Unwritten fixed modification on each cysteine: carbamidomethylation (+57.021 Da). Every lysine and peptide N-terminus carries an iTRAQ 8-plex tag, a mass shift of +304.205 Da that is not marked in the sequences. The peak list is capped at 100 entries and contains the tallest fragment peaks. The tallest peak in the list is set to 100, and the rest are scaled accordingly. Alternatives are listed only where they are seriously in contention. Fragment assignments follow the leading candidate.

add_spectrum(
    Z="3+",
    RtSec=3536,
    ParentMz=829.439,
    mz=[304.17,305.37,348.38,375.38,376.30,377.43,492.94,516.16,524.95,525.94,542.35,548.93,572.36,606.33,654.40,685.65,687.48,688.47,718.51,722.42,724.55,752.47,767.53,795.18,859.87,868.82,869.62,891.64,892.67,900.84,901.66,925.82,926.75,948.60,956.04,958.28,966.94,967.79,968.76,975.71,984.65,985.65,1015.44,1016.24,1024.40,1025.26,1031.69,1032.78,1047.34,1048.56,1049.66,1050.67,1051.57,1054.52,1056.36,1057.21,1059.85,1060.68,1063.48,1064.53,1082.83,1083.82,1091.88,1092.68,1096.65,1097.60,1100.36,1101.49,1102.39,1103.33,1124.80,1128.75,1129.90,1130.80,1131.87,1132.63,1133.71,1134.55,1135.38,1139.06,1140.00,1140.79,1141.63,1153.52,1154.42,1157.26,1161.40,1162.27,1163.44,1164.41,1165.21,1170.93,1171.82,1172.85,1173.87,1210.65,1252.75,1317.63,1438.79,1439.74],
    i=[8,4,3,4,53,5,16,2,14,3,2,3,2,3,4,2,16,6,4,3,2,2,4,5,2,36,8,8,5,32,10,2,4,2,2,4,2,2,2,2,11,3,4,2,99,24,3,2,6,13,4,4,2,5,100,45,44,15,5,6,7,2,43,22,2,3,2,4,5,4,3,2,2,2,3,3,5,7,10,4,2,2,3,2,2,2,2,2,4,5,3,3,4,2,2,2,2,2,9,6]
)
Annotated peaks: 348.38 -> a1; 376.30 -> b1; 377.43 -> b1 isotope; 524.95 -> y8^2; 572.36 -> b3; 606.33 -> y4; 687.48 -> b4; 688.47 -> b4 isotope; 900.84 -> y15^2; 1048.56 -> y8; 1049.66 -> y8 isotope; 1054.52 -> b7; 1056.36 -> y18^2; 1210.65 -> b9; 1438.79 -> b11; 1439.74 -> b11 isotope
Sequence: APVDFGYVGIDSILEQM(ox)RR (99%)
Mods: oxidation on M17
Chemical formula: C103[13C]7H176N29[15N]O33S
Monoisotopic mass: 2485.2942 Da
Share of listed intensity explained: 31%
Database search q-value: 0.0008
Precursor neutral mass: 2485.295 Da
Order not shown by the fragments: P2-V3, F5-Y7, V8-G9, I10-D11, S12-E15, Q16-R19

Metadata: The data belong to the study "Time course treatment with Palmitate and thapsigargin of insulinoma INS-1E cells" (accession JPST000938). Material from Rattus rattus was analysed. Sample details: material: INS-1E insulinoma cells; strain: INS-1E. The enzyme used for digestion was trypsin. Instrument: LTQ Orbitrap Velos (fragmentation by CID). Low-resolution MS/MS; allow 0.5 m/z on fragment masses.